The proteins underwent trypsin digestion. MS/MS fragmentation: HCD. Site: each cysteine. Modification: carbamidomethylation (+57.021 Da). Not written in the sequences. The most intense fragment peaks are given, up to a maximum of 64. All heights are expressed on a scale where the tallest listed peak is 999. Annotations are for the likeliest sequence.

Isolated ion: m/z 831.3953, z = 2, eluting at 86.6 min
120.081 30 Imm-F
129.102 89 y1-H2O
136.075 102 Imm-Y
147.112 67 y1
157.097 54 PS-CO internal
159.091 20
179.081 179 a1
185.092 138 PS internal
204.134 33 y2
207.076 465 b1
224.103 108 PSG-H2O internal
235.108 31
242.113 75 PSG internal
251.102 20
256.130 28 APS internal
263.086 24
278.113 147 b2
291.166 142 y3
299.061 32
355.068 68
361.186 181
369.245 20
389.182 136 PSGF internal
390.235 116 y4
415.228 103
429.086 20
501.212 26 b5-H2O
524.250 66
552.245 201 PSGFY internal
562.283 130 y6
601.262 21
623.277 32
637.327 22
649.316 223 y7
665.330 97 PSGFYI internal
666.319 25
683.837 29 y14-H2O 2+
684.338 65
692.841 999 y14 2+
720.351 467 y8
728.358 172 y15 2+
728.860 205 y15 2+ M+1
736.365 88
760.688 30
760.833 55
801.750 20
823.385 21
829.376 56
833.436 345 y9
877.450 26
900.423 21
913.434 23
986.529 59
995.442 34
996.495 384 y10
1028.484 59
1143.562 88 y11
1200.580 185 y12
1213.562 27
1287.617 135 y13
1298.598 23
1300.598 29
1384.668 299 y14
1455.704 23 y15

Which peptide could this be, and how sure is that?
[Carbamyl]-YAPSGFYIASGDVSGK (very strong, 99%)

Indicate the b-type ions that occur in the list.
b1 and b2.

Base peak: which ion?
m/z 692.841, ion y14 2+, the last 14 residues (PSGFYIASGDVSGK), charge 2+.

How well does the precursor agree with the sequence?
The error is +1.7 ppm relative to the theoretical m/z of 831.3939.